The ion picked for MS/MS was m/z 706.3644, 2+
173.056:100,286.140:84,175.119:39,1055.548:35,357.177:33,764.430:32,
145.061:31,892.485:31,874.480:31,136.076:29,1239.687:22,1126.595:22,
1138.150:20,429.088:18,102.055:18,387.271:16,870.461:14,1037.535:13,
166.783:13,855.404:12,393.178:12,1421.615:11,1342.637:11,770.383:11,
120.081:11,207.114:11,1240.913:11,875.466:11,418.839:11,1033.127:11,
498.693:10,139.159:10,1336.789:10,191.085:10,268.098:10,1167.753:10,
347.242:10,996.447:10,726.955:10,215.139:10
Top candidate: [+43.0058]-ELAYQTFEVLR (99%)
Chemical formula: C64H98N16O20; Theoretical neutral mass: 1410.7143 Da; Precursor error: -0.1 ppm; From protein: Probable ATP-dependent RNA helicase DDX10 (DDX10, Q13206); Taxon: Homo sapiens; Residues the ladder does not order: T6-E8, V9-L10
Fragment annotation: {"173.056": "b1", "286.140": "b2", "175.119": "y1", "1055.548": "y8", "357.177": "b3", "764.430": "y6", "145.061": "a1", "892.485": "y7", "874.480": "y7-H2O", "136.076": "imm. Y", "1126.595": "y9", "102.055": "imm. E", "387.271": "y3", "1037.535": "y8-H2O", "393.178": "int(YQT)", "120.081": "imm. F", "875.466": "y7-NH3"}

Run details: The sample analysed here came from Homo sapiens. Sample conditions: clinical group: histologically normal; time: adult; material: CD4+ T cells; extract: basic reversed-phase peptide fractionation; method: basic reversed-phase fractionation, LTQ Orbitrap Velos; fraction: 12. The protein sample was treated with trypsin for digestion. Ions fragmented via HCD.